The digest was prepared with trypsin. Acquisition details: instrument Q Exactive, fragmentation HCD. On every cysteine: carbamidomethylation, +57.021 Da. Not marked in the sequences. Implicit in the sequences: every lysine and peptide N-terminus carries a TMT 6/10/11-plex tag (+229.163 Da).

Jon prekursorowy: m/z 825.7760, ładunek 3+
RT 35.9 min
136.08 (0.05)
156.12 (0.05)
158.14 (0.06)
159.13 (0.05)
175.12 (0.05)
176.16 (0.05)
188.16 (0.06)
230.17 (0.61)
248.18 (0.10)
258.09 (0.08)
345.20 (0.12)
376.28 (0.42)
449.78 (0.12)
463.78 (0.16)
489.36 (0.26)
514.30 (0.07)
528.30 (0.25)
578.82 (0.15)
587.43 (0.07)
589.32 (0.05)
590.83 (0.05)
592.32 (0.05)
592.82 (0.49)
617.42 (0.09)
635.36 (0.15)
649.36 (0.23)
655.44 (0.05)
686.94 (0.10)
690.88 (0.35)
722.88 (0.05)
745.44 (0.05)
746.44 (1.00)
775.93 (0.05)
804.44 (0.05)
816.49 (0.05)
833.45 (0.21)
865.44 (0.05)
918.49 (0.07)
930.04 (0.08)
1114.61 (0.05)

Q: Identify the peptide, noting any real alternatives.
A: DSKHEELM(ox)LGDPCLK
Match probability: 90%

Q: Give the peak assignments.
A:
- tag ion, 230.17
- int PC, 258.09
- b_1, 345.20
- y_1, 376.28
- b_4 2+, 463.78
- y_2, 489.36
- b_5 2+, 528.30
- b_6 2+, 592.82
- b_7 2+, 649.36
- b_8 2+, 722.88
- y_4, 746.44
- precursor-CH4SO 3+, 804.44
- b_11 2+, 865.44
- y_6, 918.49

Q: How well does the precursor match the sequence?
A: Calculated m/z: 825.7779; error: -2.3 ppm.